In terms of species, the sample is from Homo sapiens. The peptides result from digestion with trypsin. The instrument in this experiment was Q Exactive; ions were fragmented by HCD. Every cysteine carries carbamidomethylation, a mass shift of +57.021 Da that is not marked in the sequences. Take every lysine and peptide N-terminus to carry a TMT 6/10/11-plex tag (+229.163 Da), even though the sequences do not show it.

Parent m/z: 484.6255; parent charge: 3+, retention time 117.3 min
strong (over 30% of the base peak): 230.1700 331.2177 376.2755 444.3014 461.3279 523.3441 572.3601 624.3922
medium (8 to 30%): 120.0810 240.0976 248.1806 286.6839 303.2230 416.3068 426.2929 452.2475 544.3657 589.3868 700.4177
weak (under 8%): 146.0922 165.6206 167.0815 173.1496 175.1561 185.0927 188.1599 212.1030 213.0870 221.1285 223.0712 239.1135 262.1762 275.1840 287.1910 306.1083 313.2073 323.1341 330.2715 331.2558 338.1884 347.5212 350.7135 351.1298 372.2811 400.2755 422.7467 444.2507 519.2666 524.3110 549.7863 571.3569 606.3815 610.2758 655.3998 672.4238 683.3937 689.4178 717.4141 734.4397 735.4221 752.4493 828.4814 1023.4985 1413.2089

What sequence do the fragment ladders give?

Neutral mass 1450.855 Da (precursor m/z 484.6255, 3+).

y ladder from the C-terminus, baseline water + proton = 19.018:
y1 376.2755: +357.2577 = K(+229.16)
y2 523.3441: +147.0686 = F
y3 624.3922: +101.0481 = T
y4 752.4493: +128.0571 = Q
Delta mass, final y ion to intact peptide (MH+): 699.41 = an unread stretch

b ions, from the N-terminus, starting at a proton (1.007):
b1 331.2177: +330.2104 = T with the terminal +229.16
b2 444.3014: +113.0837 = L/I
b3 572.3601: +128.0587 = Q
b4 700.4177: +128.0576 = Q
b5 828.4814: +128.0637 = Q
From the last b ion to the whole peptide (MH+ - H2O): 605.37 = an unread stretch

Matched peptide: TLQQQTFK. Calculated mass: 1450.855 Da. These steps cannot tell L from I.

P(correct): 99%
Peaks accounted for: imm(F) 120.0810 | cleaved tag 230.1700 | y2++ 262.1762 | a1+ 303.2230 | b1+ 331.2177 | y1+ 376.2755 | a2+ 416.3068 | b2-H2O+ 426.2929 | b2+ 444.3014 | y2+ 523.3441 | a3+ 544.3657 | b3+ 572.3601 | y3-H2O+ 606.3815 | y3+ 624.3922 | a4+ 672.4238 | b4-NH3+ 683.3937 | b4+ 700.4177 | y4-H2O+ 734.4397 | y4-NH3+ 735.4221 | y4+ 752.4493 | b5+ 828.4814